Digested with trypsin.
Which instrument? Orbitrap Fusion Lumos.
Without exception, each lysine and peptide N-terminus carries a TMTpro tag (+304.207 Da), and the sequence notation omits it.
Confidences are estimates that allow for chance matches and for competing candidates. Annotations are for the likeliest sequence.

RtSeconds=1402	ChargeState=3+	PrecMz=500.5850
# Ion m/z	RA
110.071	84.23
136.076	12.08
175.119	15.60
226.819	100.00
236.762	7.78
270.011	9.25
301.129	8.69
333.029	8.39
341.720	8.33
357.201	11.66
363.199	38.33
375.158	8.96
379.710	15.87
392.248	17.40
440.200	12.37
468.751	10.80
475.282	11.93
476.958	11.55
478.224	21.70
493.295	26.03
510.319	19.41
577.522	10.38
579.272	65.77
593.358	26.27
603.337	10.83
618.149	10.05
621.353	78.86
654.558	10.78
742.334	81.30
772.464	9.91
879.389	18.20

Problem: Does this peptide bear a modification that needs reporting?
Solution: No, nothing to report.

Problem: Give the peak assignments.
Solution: [(175.119, "y1"), (363.199, "y3"), (478.224, "y4"), (579.272, "y5"), (742.334, "y6"), (879.389, "y7"), (440.200, "y7++"), (392.248, "b1"), (493.295, "b2"), (621.353, "b3"), (379.710, "b4++"), (475.282, "b2-H2O"), (603.337, "b3-H2O"), (593.358, "a3"), (301.129, "internal HY"), (110.071, "imm H"), (136.076, "imm Y")]

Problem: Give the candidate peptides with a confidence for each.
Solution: STQHYTDSTR [99%]

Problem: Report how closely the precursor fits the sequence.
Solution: Using the theoretical m/z of 500.5852, one obtains an error of -0.3 ppm.

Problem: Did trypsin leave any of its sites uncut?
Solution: No missed sites.

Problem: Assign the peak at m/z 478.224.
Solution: m/z 478.224 represents y4, namely the last 4 residues (DSTR), charge 1+.

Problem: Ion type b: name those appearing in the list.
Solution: b1, b2, b3 and b4.